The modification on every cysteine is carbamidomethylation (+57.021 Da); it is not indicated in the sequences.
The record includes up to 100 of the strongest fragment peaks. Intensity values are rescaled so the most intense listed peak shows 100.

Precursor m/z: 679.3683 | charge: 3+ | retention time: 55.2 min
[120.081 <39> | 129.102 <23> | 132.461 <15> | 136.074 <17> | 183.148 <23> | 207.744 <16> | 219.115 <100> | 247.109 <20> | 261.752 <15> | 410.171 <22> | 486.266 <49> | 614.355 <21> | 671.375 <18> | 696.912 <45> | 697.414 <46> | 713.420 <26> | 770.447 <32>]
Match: M(ox)VYSFPIENLLVKPNQK - 90%
Modified residues: oxidation on M1 | Elemental formula: C94H150N22O26S | Theoretical neutral mass: 2035.0812 Da | Intensity explained: 84% | Backbone bonds with an ion: 7 of 16 | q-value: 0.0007 | Protein: Piwi domain-containing protein (vsra-1, A0ACB0XJX6) | Protein positions: 403-419 | Species: Caenorhabditis elegans
Peak identities:
- imm(F), 120.08
- y1-H2O, 129.10
- imm(Y), 136.07
- a2, 219.12
- b2, 247.11
- b3, 410.17
- y4, 486.27
- y5, 614.36
- y12++, 696.91
- y12++ 13C, 697.41
- y6, 713.42
- y13++, 770.45

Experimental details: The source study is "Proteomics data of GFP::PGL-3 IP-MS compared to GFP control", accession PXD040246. Species of origin: Caenorhabditis elegans. Sample conditions: material: embryos; treatment: heat stress (26 °C); extract: GFP-Trap immunoprecipitation. Enzymatic digestion was performed using trypsin. Setup: Orbitrap Exploris 480, HCD.